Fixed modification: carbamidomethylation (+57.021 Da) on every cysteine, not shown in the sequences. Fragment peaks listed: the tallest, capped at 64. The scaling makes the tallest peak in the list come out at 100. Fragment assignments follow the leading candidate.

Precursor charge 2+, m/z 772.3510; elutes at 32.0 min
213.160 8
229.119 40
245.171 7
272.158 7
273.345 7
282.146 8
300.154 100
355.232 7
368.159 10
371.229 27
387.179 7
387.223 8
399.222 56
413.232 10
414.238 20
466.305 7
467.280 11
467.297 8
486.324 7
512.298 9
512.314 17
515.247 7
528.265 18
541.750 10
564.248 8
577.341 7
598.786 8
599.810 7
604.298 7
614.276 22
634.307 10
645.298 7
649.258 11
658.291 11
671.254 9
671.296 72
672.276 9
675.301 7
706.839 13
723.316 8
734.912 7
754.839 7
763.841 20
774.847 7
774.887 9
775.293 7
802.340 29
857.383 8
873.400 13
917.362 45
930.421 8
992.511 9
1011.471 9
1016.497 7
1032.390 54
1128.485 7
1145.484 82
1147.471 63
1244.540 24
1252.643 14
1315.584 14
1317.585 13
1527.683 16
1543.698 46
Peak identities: {"y5": 614.276, "y6": 671.296, "y7": 802.340, "y8": 917.362, "y9": 1032.390, "y10": 1145.484, "y11": 1244.540, "y12": 1315.584, "y12^2": 658.291, "b2": 229.119, "b3": 300.154, "b4": 399.222, "b8": 873.400, "b9": 930.421, "y3-18": 368.159, "b3-18": 282.146, "b10-18": 1011.471, "a3": 272.158, "a4": 371.229, "prec-17^2": 763.841, "prec": 1543.698, "int VL": 213.160}
Suggested sequence: VEAVLDDMGVEHTE, probability 99%
Mods: none; Theoretical neutral mass: 1542.6872 Da; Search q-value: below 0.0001; Neutral mass: 1542.687 Da

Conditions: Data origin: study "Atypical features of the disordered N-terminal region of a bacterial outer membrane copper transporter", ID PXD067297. Organism(s): Caulobacter vibrioides NA1000. Protease for the digest: trypsin. Which instrument? timsTOF Pro.